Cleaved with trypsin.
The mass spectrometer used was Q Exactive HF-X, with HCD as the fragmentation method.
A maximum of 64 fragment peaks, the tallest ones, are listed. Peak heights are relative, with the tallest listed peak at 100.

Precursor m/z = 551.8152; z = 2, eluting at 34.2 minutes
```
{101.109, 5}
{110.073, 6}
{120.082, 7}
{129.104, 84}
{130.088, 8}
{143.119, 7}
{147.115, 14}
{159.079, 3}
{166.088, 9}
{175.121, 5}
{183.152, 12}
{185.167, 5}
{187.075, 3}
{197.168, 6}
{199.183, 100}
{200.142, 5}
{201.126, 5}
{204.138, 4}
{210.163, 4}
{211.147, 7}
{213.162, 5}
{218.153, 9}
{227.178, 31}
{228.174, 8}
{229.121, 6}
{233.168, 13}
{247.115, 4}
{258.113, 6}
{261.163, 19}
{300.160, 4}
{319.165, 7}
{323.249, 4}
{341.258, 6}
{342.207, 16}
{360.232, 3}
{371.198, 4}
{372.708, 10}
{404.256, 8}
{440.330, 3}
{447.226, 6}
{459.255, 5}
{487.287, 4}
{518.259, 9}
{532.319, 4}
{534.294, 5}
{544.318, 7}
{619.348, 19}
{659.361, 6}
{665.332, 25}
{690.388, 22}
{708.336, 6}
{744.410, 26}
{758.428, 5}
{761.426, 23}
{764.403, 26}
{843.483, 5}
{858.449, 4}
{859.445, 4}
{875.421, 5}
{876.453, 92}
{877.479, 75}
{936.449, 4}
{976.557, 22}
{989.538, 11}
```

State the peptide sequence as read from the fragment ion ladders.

Since the precursor at m/z 551.8152 has charge 2+, its neutral mass is 1101.616 Da.

y series, read from the C-terminus, starting from water plus a proton (19.018):
y1 147.115: +128.097 = K
y2 218.153: +71.038 = A
y4 404.256: +186.103 = a gap that fits S + V (order open)
y5 532.319: +128.063 = Q
y6 619.348: +87.029 = S
y7 690.388: +71.040 = A
y8 761.426: +71.038 = A
y9 876.453: +115.027 = D
y10 989.538: +113.085 = L/I
Taking the last y ion from MH+ leaves 113.09 = L/I

The b series is read from the N-terminus and starts from a proton (1.007):
b2 227.178: +226.171 = tentatively L/I + L/I
b3 342.207: +115.029 = D

These singly charged ions give only part of the sequence: LLDAASQ(186.103 Da)AK. I and L are not distinguished.

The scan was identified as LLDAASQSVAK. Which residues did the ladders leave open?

The gap of 186.103 is SV, calculated 186.100.
The whole peptide comes to 1101.603 Da, against 1101.616 measured.

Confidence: 99%
Matched peaks: K immonium = 101.109, y(1)-H2O = 129.104, y(1)-NH3 = 130.088, y(1) = 147.115, AS internal = 159.079, DA internal = 187.075, a(2) = 199.183, y(2)-H2O = 200.142, y(2)-NH3 = 201.126, y(2) = 218.153, b(2) = 227.178, LD internal = 229.121, DAA internal = 258.113, LDA internal = 300.160, b(3) = 342.207, LDAA internal = 371.198, y(4) = 404.256, y(5) = 532.319, y(6) = 619.348, y(7) = 690.388, y(8) = 761.426, y(9)-H2O = 858.449, y(9)-H2O 13C = 859.445, y(9) = 876.453, y(10) = 989.538